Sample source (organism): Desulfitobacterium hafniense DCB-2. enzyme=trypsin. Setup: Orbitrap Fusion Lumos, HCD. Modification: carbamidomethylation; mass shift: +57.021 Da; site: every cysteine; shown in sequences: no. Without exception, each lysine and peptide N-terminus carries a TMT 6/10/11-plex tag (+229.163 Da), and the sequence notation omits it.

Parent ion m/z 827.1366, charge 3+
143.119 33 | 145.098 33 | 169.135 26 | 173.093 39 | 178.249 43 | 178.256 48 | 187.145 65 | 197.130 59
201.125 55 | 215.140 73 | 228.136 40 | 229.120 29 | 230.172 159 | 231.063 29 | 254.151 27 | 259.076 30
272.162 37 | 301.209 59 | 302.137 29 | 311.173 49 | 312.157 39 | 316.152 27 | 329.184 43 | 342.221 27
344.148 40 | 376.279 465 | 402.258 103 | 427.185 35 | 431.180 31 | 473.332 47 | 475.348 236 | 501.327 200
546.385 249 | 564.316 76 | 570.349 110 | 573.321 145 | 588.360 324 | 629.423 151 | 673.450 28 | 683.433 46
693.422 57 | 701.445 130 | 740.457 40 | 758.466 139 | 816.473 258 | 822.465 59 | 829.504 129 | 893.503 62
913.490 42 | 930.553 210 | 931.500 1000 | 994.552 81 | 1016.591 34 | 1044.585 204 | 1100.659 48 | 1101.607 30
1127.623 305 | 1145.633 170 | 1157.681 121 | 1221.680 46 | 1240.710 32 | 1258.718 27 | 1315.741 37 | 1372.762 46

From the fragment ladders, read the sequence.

Charge 3+ and m/z 827.1366 put the neutral mass of the precursor at 2478.388 Da.

y ladder as read from the C-terminus, with water plus a proton (19.018) as the base:
y1 376.279: +357.261 = K(+229.16)
y2 475.348: +99.069 = V
y3 546.385: +71.037 = A
y4 693.422: +147.037 = M(+15.99)
y5 822.465: +129.043 = E
y6 893.503: +71.038 = A
y7 994.552: +101.049 = T
y 1221.680: +227.128 = possibly A + R, or L/I + N, or Q + V
Subtracting the last y ion from MH+: 1257.72 = residues left unassigned

With a proton (1.007) as the starting point, the b ladder from the N-terminus reads:
b1 301.209: +300.202 = A with the terminal +229.16
b2 402.258: +101.049 = T
b3 501.327: +99.069 = V
b4 588.360: +87.033 = S
b5 701.445: +113.085 = L/I
b6 816.473: +115.028 = D
b7 931.500: +115.027 = D
b8 1044.585: +113.085 = L/I
b9 1145.633: +101.048 = T
b10 1258.718: +113.085 = L/I
b11 1315.741: +57.023 = G
b12 1372.762: +57.021 = G

The complement of y 994.552 lies 113.09 from b 1372.762: L/I

The peptide comes out as ATVSIDDITIGGITAEM[Oxidation]AVK, calculated mass 2478.366 Da. The masses do not tell L from I, so that choice is not read from the ladders.

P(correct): 99%
Marked peaks:
  376.28 y1 +K
  475.35 y2 +V
  546.39 y3 +A
  693.42 y4 +M[Oxidation]
  822.47 y5 +E
  893.50 y6 +A
  994.55 y7 +T
  1221.68 y10 +GGI
  301.21 b1 +A
  402.26 b2 +T
  501.33 b3 +V
  588.36 b4 +S
  701.45 b5 +I
  816.47 b6 +D
  931.50 b7 +D
  1044.59 b8 +I
  1145.63 b9 +T
  1258.72 b10 +I
  1315.74 b11 +G
  1372.76 b12 +G
  629.42 y4-CH4SO
  758.47 y5-CH4SO
  829.50 y6-CH4SO
  930.55 y7-CH4SO
  1100.66 y9-CH4SO
  1157.68 y10-CH4SO
  570.35 b4-H2O
  683.43 b5-H2O
  913.49 b7-H2O
  1127.62 b9-H2O
  1240.71 b10-H2O
  473.33 a3
  673.45 a5
  1016.59 a8
  145.10 int TA-CO
  173.09 int TA
  187.15 int IT-CO
  197.13 int IT-H2O
  201.13 int TV
  215.14 int IT
  228.14 int IGG
  229.12 int ID
  231.06 int DD
  254.15 int TIG-H2O
  272.16 int TIG
  302.14 int TAE
  316.15 int SID
  329.18 int TIGG
  344.15 int IDD
  431.18 int SIDD
  230.17 cleaved tag